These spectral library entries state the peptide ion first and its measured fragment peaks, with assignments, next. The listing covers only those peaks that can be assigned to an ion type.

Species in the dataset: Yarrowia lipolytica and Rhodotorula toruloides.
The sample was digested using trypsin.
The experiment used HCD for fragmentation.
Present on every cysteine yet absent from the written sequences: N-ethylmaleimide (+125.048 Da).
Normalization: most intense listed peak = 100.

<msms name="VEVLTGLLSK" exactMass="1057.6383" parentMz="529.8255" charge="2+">
<mz_values>129.101 147.112 201.122 229.117 234.144 284.196 328.185 329.221 347.228 517.333 618.381 731.465 830.532 959.567</mz_values>
<intensity_values>10 10 66 100 8 20 21 9 8 15 45 62 95 15</intensity_values>
<label>"y1-H2O" "y1" "a2" "b2" "y2" "GLL internal" "b3" "y3-H2O" "y3" "y5" "y6" "y7" "y8" "y9"</label>
</msms>
Posterior probability: 99%

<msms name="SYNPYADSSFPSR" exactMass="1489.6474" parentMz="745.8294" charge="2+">
<mz_values>136.075 175.118 223.107 233.128 251.103 261.123 278.116 359.204 365.142 447.184 506.270 563.762 593.305 612.264 620.784 680.339 737.321 795.358 866.400 1029.467 1126.514 1240.554</mz_values>
<intensity_values>4 7 34 5 18 8 4 14 10 4 4 44 7 4 12 16 7 21 36 14 100 12</intensity_values>
<label>"Y immonium" "y1" "a2" "PY-CO internal" "b2" "PY internal" "YN internal" "y3" "b3" "PYAD internal" "y4" "y10 2+" "y5" "y11-NH3 2+" "y11 2+" "y6" "parent-NH3 2+" "y7" "y8" "y9" "y10" "y11"</label>
</msms>
Posterior probability: 99%

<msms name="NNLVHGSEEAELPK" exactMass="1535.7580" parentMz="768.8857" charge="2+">
<mz_values>110.071 129.102 147.112 212.066 226.154 229.092 244.164 325.150 342.177 357.249 441.246 548.767 550.313 578.306 759.881 760.373 959.469 1051.473 1096.526 1163.513 1180.525 1195.594 1293.605</mz_values>
<intensity_values>10 11 12 10 16 56 100 9 80 18 17 30 8 21 14 30 55 11 84 8 67 29 57</intensity_values>
<label>"H immonium" "y1-H2O" "y1" "b2-NH3" "y2-H2O" "b2" "y2" "b3-NH3" "b3" "y3" "b4" "y10 2+" "a5" "b5" "parent-H2O 2+" "parent-NH3 2+" "y9" "b10" "y10" "b11-NH3" "b11" "y11" "b12"</label>
</msms>
Posterior probability: 99%